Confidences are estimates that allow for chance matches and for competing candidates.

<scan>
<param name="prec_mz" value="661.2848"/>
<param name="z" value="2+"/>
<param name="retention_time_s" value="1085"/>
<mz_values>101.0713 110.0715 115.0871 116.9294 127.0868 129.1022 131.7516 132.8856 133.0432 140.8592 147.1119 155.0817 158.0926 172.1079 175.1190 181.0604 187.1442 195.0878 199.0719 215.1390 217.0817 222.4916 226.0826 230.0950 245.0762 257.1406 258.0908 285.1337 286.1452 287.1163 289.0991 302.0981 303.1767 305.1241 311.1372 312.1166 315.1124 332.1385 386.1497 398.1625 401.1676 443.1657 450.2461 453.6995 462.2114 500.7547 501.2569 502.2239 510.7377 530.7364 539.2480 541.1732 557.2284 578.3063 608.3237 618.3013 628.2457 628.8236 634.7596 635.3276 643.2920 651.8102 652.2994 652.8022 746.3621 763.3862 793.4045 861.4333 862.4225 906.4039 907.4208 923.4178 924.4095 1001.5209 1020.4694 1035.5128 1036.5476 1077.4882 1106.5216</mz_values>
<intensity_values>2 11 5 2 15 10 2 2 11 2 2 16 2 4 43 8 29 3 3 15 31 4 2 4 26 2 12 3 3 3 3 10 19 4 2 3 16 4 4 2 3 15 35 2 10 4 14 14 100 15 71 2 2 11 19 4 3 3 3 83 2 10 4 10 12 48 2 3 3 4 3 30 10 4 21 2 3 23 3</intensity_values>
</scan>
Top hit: DEGPC(cam)QGQFQR
ID confidence: confident
Other candidates: -
Mods: carbamidomethylation on C5
Calculated monoisotopic mass: 1320.5517 Da
Precursor mass error: +2.5 ppm
Bond coverage: 9 of 10
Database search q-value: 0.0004
Measured neutral mass: 1320.555 Da
Stretches of unproven order: D1-E2
Ion assignments: 175.1190 (y1), 303.1767 (y2), 450.2461 (y3), 578.3063 (y4), 635.3276 (y5), 763.3862 (y6), 923.4178 (y7), 462.2114 (y7++), 1020.4694 (y8), 510.7377 (y8++), 1077.4882 (y9), 539.2480 (y9++), 245.0762 (b2), 302.0981 (b3), 158.0926 (y1-NH3), 618.3013 (y5-NH3), 746.3621 (y6-NH3), 453.6995 (y7-NH3++), 502.2239 (y8-NH3++), 530.7364 (y9-NH3++), 541.1732 (b5-H2O), 217.0817 (a2), 127.0868 (internal GP-CO), 155.0817 (internal GP), 230.0950 (internal PC(cam)-CO), 258.0908 (internal PC(cam)), 289.0991 (internal C(cam)Q), 315.1124 (internal GPC(cam)), 386.1497 (internal PC(cam)Q), 101.0713 (immonium Q), 133.0432 (immonium C(cam))

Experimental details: The sample was taken from Psylliodes chrysocephalus. The sample: material: whole body, adult females (pool of 4). Proteins were subjected to digestion with trypsin. The measurements used Q Exactive as the mass spectrometer and HCD for fragmentation.